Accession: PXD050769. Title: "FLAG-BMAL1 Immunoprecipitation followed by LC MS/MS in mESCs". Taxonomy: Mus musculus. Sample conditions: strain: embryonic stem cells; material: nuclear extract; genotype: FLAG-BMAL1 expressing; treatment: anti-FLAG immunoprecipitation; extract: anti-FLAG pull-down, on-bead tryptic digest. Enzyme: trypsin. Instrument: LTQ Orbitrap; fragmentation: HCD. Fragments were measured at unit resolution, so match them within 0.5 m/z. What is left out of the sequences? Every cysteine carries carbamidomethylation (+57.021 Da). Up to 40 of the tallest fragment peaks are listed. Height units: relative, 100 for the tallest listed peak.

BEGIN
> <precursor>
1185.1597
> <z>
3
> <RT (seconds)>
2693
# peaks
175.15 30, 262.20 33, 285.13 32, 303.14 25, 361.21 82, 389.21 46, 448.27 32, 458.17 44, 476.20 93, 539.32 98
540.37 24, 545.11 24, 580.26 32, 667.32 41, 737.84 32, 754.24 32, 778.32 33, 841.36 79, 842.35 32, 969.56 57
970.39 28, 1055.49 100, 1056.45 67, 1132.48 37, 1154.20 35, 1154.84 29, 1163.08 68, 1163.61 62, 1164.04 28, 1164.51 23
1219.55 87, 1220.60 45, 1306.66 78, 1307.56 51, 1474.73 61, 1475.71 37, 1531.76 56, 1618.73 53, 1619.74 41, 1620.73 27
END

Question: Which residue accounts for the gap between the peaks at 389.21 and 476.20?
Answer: The separation is 86.99, consistent with serine (S) at residue mass 87.03.

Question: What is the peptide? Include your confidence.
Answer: [Gln->pyro-Glu]-QGGYSSQSNYSSPGSSQSYSGPASSYQSSQGGYSR [very strong]

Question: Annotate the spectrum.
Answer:
- b10, 1055.49
- y5, 539.32
- b5, 476.20
- y11, 1219.55
- y8, 841.36
- y12, 1306.66
- y23^2, 1163.08
- b10 M+1, 1056.45
- y14, 1474.73
- y9, 969.56
- y15, 1531.76
- y16, 1618.73
- y12 M+1, 1307.56
- b4, 389.21
- y11 M+1, 1220.60
- b5-H2O, 458.17
- y16 M+1, 1619.74
- y6, 667.32
- y10, 1132.48
- y14 M+1, 1475.71
- y2, 262.20
- b8, 778.32
- y14^2, 737.84
- y7, 754.24
- y8 M+1, 842.35
- y1, 175.15
- y23-NH3^2, 1154.84
- y9 M+1, 970.39
- y5 M+1, 540.37
- b6-H2O, 545.11

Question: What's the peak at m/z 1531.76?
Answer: mz=1531.76; ion=y15; description=the last 15 residues (GPASSYQSSQGGYSR), charge 1+